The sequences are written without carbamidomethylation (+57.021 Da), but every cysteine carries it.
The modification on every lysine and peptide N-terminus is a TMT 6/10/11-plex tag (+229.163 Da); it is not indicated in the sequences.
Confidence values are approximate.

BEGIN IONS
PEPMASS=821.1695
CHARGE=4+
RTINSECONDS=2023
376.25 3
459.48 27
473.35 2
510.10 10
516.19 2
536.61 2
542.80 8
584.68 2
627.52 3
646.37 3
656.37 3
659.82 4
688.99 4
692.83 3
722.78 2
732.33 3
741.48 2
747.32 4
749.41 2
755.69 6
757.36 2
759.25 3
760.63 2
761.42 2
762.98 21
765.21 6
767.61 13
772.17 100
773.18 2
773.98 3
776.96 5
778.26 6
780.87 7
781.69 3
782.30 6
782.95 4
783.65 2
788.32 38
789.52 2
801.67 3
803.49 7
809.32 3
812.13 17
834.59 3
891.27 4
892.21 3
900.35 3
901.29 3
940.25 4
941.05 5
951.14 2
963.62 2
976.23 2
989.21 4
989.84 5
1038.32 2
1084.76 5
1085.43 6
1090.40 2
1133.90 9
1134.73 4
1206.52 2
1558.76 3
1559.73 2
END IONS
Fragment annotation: {"376.25": "y1 +K", "459.48": "y4++ +PSK", "1084.76": "y5 +S(ph)", "646.37": "b4", "747.32": "b5 +T", "834.59": "b6 +S", "1206.52": "b10", "803.49": "y3-NH3", "941.05": "y11-H3PO4++", "1558.76": "b14-H3PO4", "1133.90": "b18-H3PO4++", "1559.73": "b14-H3PO4 iso1"}
Best candidate: TESVTSGPMSPEGS(ph)PSKS(ph)PSKK, more likely than not; TESVTSGPMSPEGSPS(ph)KS(ph)PSKK, less likely; TESVTSGPMSPEGS(ph)PSKSPS(ph)KK, less likely
These differ only in where the modification sits.
Protein: Beta-adducin (ADD2, P35612); Protein's organism: Homo sapiens; Observed mass: 3280.649 Da

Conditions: The sample was sourced from Homo sapiens. Sample conditions: strain: HEK293T; material: cells; extract: phosphopeptide enrichment (Fe-NTA); fraction: 6. The peptides result from digestion with trypsin. Measured on Orbitrap Fusion Lumos (CID). Fragments were measured at unit resolution, so match them within 0.5 m/z.